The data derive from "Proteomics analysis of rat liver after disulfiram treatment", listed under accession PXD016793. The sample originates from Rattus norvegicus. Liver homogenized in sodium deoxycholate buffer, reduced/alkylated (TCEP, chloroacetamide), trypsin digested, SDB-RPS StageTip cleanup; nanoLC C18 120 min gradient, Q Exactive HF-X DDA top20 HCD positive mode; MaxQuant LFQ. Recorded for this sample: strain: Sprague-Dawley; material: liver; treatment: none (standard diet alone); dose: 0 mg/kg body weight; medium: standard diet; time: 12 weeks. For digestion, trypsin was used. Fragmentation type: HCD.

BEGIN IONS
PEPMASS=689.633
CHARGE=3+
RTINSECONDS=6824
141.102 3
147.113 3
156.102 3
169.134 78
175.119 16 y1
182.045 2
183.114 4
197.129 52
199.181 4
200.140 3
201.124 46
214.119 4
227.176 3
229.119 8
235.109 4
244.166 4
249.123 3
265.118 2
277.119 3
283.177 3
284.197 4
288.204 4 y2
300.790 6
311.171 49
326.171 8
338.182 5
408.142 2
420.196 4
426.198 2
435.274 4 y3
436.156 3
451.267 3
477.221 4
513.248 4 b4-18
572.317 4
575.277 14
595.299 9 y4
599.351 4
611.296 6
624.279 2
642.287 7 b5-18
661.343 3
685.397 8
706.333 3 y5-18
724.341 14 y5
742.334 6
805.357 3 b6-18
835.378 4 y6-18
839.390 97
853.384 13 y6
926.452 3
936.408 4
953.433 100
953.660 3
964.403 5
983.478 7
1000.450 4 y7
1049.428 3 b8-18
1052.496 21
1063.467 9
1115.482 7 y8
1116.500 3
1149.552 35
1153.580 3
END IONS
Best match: EC[+57.0215]KIEYEDFEEC[+57.0215]FLR 90%
PTMs: carbamidomethylation on C2 and carbamidomethylation on C12
Elemental formula: C90H131N21O31S2
Share of listed intensity explained: 13%
Bonds covered: 8 of 14
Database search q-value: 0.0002
Residues whose order the peaks leave open: E1-E7
Probably co-isolated: DIPVNPMC[+57.0215]IYR/2 at m/z 689.33, with b2 229.119, b3 326.171, y2 338.182, y3 451.267, y4 611.296, y5 742.334, y6 839.390, y7 953.433, y8 1052.496, y9 1149.552